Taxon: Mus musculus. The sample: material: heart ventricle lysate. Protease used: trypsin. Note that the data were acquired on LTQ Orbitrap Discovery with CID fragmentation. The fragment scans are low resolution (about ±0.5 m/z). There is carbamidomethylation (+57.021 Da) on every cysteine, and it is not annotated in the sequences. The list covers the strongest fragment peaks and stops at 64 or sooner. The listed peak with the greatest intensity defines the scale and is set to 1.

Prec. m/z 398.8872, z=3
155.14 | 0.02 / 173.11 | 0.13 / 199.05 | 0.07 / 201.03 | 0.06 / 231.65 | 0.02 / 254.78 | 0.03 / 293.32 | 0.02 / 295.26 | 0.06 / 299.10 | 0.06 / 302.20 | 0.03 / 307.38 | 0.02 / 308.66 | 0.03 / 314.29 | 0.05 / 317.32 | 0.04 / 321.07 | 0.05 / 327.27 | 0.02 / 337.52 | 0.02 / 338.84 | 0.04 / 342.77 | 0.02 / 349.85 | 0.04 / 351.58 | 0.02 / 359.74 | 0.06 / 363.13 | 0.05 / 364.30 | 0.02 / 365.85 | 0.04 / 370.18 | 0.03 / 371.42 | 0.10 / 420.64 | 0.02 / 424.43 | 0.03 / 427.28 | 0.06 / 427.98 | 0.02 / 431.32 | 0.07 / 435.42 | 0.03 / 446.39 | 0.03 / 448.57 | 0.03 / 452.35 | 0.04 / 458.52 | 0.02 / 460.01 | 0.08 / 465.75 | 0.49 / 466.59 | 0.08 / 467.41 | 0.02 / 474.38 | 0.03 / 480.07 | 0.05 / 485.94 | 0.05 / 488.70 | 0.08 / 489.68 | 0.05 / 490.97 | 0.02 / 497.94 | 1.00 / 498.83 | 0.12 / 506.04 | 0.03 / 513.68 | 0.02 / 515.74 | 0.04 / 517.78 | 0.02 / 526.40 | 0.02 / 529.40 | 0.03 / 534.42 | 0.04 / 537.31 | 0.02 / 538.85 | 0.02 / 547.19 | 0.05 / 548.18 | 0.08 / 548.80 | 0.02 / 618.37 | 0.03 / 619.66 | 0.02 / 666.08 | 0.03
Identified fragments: y6 at 618.37, y9²⁺ +M(ox)KT at 497.94, b2 +TV at 201.03, y9-H2O²⁺ at 488.70, a2 at 173.11
Best candidate: TVM(ox)KTGLDSVK, 95%
Mods: oxidation on M3 | Formula: C50H91N13O18S | Precursor error: +6.0 ppm | Intensity explained: 32% | Backbone bonds with an ion: 2 of 10 | Measured neutral mass: 1193.640 Da